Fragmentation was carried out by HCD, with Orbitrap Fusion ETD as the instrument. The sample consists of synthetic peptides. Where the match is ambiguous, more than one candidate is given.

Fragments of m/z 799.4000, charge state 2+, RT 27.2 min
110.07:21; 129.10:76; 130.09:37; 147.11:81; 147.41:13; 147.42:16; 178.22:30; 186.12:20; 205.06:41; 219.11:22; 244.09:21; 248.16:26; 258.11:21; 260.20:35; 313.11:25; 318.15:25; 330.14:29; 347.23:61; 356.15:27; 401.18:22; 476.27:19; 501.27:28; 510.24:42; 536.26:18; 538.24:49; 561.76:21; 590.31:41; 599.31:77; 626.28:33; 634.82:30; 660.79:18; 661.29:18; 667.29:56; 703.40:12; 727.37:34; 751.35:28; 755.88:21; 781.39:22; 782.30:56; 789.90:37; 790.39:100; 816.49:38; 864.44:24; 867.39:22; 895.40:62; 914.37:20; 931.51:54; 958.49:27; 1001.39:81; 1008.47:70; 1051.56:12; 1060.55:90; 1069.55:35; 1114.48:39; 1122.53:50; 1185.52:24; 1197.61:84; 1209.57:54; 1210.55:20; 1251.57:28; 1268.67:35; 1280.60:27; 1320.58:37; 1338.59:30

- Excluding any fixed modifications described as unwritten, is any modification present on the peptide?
  None to report.

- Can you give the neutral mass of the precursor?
  1596.785 Da = 2 × (m/z − 1.00728).

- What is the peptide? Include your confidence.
  SGGQAHEDLLNESIK, 0.90

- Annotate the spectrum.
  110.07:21 immonium H; 129.10:76 y1-18; 130.09:37 y1-17; 147.11:81 y1; 147.41:13 ?; 147.42:16 ?; 178.22:30 ?; 186.12:20 ?; 205.06:41 ?; 219.11:22 ?; 244.09:21 internal-NE; 248.16:26 ?; 258.11:21 ?; 260.20:35 y2; 313.11:25 b4-17; 318.15:25 ?; 330.14:29 b4; 347.23:61 y3; 356.15:27 ?; 401.18:22 b5; 476.27:19 y4; 501.27:28 ?; 510.24:42 a6; 536.26:18 ?; 538.24:49 b6; 561.76:21 b11^2; 590.31:41 y5; 599.31:77 y10^2; 626.28:33 b12^2; 634.82:30 y11^2; 660.79:18 b13-18^2; 661.29:18 b13-17^2; 667.29:56 b7; 703.40:12 y6; 727.37:34 y13^2; 751.35:28 ?; 755.88:21 y14^2; 781.39:22 ?; 782.30:56 b8; 789.90:37 ?; 790.39:100 prec-18^2; 816.49:38 y7; 864.44:24 ?; 867.39:22 a9; 895.40:62 b9; 914.37:20 ?; 931.51:54 y8; 958.49:27 ?; 1001.39:81 ?; 1008.47:70 b10; 1051.56:12 ?; 1060.55:90 y9; 1069.55:35 ?; 1114.48:39 ?; 1122.53:50 b11; 1185.52:24 ?; 1197.61:84 y10; 1209.57:54 ?; 1210.55:20 ?; 1251.57:28 b12; 1268.67:35 ?; 1280.60:27 ?; 1320.58:37 b13-18; 1338.59:30 b13

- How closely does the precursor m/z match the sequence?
  Error in ppm: +6.9 (calculated m/z 799.3945).

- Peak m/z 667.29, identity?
  What appears at m/z 667.29 is b7, namely the first 7 residues (SGGQAHE), charge 1+.